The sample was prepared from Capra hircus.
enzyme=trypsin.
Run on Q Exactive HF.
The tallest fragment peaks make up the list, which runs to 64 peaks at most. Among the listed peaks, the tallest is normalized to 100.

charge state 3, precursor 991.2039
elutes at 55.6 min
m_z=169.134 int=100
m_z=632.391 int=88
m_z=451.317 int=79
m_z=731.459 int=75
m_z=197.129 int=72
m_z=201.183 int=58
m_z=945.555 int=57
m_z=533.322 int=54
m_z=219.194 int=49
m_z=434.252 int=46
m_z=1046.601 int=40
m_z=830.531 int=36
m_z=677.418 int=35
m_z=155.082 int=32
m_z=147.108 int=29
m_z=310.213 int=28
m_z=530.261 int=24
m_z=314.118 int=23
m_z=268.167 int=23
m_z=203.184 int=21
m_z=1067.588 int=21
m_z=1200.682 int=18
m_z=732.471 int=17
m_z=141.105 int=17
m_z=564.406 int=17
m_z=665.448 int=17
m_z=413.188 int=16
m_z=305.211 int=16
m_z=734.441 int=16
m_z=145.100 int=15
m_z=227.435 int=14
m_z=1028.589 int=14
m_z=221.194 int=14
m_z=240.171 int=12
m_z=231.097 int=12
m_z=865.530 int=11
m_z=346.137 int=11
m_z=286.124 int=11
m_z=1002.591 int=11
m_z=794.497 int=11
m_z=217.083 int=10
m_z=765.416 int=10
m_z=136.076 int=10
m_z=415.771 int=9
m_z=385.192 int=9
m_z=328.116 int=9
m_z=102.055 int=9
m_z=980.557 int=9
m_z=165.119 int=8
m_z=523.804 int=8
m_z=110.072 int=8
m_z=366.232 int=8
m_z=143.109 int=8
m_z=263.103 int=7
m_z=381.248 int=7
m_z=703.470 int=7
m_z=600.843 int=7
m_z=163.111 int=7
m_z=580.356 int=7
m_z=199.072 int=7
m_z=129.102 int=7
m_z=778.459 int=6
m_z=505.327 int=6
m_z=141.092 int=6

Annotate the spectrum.
451.317: y1+ +K[iTRAQ8plex]; 564.406: y2+ +L; 665.448: y3+ +T; 794.497: y4+ +E; 865.530: y5+ +A; 980.557: y6+ +D; 1067.588: y7+ +S; 434.252: b1+ +[iTRAQ8plex]-E; 533.322: b2+ +V; 632.391: b3+ +V; 731.459: b4+ +V; 830.531: b5+ +V; 945.555: b6+ +D; 1046.601: b7+ +T; 1200.682: b9+ +PG; 1028.589: b7-H2O+; 505.327: a2+; 703.470: a4+; 155.082: int(PG); 199.072: int(DT-H2O); 217.083: int(DT); 231.097: int(TE); 263.103: int(FD); 268.167: int(PGL); 530.261: int(PGLFD); 102.055: Imm-E; 305.211: tag ion

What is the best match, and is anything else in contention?
[iTRAQ8plex]-EVVVVDTPGLFDTEVSDAETLK[iTRAQ8plex] [very high]

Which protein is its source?
AIG1-type G domain-containing protein (LOC102170866, A0A452EH55), residues 72 to 93; it is shared, with other genes numbering 1.

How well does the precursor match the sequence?
We calculate m/z 991.2039, so the error is 0.0 ppm.

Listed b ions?
b1, b2, b3, b4, b5, b6, b7 and b9.

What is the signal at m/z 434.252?
That peak, m/z 434.252, is b1+: the first residue (E), charge 1+.